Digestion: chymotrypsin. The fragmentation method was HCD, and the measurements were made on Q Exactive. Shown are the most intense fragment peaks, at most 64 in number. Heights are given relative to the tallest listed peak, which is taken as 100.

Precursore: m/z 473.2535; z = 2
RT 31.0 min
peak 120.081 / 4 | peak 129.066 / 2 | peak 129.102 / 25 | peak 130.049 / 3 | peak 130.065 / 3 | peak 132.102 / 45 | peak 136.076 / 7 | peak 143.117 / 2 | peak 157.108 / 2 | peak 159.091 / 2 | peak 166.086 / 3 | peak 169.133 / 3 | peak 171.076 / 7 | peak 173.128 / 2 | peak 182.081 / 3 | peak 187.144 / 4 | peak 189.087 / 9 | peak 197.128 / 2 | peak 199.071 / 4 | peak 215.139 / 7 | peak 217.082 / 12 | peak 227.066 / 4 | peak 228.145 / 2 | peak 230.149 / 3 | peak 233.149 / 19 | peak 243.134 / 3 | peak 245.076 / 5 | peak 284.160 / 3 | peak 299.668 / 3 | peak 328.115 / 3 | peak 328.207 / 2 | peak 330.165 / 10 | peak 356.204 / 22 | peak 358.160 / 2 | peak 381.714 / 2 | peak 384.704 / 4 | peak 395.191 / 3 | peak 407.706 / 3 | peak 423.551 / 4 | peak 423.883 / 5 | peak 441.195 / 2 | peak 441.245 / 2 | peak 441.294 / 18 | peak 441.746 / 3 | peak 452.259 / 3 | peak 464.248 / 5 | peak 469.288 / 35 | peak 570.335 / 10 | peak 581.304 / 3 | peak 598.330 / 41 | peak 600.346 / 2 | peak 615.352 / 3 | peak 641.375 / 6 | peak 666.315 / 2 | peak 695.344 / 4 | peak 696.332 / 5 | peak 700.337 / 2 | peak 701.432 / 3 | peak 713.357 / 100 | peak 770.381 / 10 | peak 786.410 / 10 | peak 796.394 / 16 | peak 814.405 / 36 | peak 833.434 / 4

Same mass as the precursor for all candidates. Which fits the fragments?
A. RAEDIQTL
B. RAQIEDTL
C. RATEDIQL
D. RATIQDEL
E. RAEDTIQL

RAQIEDTL, labeled B.

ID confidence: very high
Assignments: 132.10 (y1+); 233.15 (y2+); 228.15 (b2+); 356.20 (b3+); 469.29 (b4+); 598.33 (b5+); 299.67 (b5++); 713.36 (b6+); 814.41 (b7+); 407.71 (b7++); 215.14 (y2-H2O+); 330.17 (y3-H2O+); 452.26 (b4-NH3+); 581.30 (b5-NH3+); 695.34 (b6-H2O+); 696.33 (b6-NH3+); 796.39 (b7-H2O+); 328.21 (a3+); 441.29 (a4+); 570.34 (a5+); 786.41 (a7+); 464.25 (precursor-H2O++); 189.09 (int. DT-CO); 199.07 (int. DT-H2O); 217.08 (int. DT); 227.07 (int. ED-H2O); 243.13 (int. IE); 245.08 (int. ED); 358.16 (int. IED)